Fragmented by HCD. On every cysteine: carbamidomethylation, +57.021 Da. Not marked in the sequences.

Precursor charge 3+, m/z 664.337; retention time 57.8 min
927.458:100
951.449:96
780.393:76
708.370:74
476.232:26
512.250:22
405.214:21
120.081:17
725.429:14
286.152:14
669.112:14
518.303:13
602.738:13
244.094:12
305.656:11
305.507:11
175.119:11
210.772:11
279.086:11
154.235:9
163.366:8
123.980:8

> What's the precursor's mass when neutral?
Computed: 1989.989 Da. Method: (m/z − 1.00728) × 3.

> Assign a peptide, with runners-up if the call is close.
ERPEPVQDLFDFITER (prob. 0.99)

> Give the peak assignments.
y7 (927.458), b8 (951.449), y6 (780.393), b6 (708.370), b8(2+) (476.232), b4 (512.250), y3 (405.214), imm(F) (120.081), b2 (286.152), y4 (518.303), internal-QD (244.094), y1 (175.119)

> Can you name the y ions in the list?
y1, y3, y4, y6 and y7.

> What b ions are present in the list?
b2, b4, b6 and b8.

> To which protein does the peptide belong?
Serine/threonine-protein kinase pim-1 (PIM1, P11309), residues 121 to 136.